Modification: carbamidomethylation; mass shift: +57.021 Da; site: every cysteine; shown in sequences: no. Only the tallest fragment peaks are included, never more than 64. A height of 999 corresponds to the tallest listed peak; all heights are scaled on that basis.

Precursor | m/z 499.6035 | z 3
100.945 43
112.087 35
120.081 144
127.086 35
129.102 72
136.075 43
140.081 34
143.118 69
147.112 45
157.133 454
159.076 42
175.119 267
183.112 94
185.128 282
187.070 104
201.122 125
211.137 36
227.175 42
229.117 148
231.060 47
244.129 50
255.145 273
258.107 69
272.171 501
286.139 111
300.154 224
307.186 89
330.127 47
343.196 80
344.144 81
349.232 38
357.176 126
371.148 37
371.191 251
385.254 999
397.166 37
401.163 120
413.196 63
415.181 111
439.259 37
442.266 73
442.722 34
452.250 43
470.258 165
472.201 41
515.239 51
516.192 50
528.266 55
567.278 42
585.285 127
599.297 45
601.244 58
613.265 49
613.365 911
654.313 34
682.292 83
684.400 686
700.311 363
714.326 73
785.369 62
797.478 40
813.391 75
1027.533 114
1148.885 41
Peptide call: LADAVDDLALDIPR
Confidence: 99%
Modified residues: none | Molecular formula: C65H109N17O23 | Matched intensity: 82% | Cleavages seen: 11 of 13 | Precursor neutral mass: 1495.789 Da | Order not shown by the fragments: L1-A2, L10-D11
Fragment matches: y1+ 175.12, y2+ 272.17, y3+ 385.25, y5+ 613.37, y5++ 307.19, y6+ 684.40, y7+ 797.48, y9+ 1027.53, b2+ 185.13, b3+ 300.15, b4+ 371.19, b5+ 470.26, b6+ 585.29, b7+ 700.31, b8+ 813.39, y2-NH3+ 255.15, b5-H2O+ 452.25, b6-H2O+ 567.28, a2+ 157.13, a4+ 343.20, a5+ 442.27, int AD-CO 159.08, int AD 187.07, int DL-CO 201.12, int DL 229.12, int DD 231.06, int ADA 258.11, int DAV 286.14, int VDD 330.13, int DDL 344.14, int ADAV 357.18, int DAVD 401.16, int DDLA 415.18, immonium R-NH3 112.09

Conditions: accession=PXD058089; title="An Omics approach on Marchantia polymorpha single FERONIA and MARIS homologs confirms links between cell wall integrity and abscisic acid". The sample was sourced from Marchantia polymorpha. Experimental condition: run type: fraction series; material: thallus with rhizoids; pooled conditions: Tak-1, Tak-2, Mpfer-1, Mpmri-1; extract: strong cation exchange fractionation; fraction: SCX fraction 6. Proteins were digested with trypsin. Acquisition: HCD on Q Exactive Plus.